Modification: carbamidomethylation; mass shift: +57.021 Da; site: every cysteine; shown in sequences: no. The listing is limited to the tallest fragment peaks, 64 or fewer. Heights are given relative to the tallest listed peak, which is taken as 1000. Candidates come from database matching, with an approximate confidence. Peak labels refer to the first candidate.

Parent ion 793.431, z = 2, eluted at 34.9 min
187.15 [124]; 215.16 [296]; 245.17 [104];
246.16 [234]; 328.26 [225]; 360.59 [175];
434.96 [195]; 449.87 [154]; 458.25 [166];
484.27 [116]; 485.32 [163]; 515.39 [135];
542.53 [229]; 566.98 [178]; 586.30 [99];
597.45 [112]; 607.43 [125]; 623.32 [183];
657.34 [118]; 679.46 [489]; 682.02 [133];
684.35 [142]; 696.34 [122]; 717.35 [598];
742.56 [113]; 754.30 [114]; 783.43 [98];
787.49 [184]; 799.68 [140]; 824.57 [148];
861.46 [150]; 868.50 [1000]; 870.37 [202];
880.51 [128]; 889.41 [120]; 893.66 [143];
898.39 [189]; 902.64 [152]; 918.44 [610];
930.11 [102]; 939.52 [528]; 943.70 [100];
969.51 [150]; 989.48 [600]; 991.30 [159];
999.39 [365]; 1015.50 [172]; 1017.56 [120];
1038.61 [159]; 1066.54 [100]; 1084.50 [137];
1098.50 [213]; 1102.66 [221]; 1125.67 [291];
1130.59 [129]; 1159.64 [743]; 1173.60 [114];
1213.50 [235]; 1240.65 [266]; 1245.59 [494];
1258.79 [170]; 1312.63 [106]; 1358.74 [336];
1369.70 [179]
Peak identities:
ion	m/z
y2 +AR	246.16
y4 +LV	458.25
y5 +G	515.39
y7 +SD	717.35
y9 +GS	861.46
y10 +G	918.44
y11 +A	989.48
y12 +L	1102.66
y13 +G	1159.64
y14 +V	1258.79
b2 +DV	215.16
b5 +LVG	484.27
b6 +L	597.45
y14-18	1240.65
a2	187.15
b3 or y3-17	328.26
Best match: DVLVGLAGGSSDGLVAR - 99%
Formula: C67H116N20O24; Calculated mass: 1584.8471 Da; Explained intensity: 33%; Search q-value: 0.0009; Measured neutral mass: 1584.847 Da

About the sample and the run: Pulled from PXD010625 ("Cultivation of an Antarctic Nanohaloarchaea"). Conditions of this sample: run type: fraction series; organism: Candidatus Nanohaloarchaeum antarcticus with Halorubrum lacusprofundi (enrichment co-culture); material: cells (whole cell protein extract); extract: SDS-PAGE gel slice, in-gel trypsin digest; fraction: gel slice below 52 kDa. Digested with trypsin. MS used: Orbitrap Fusion Lumos. Low-resolution MS/MS; allow 0.5 m/z on fragment masses.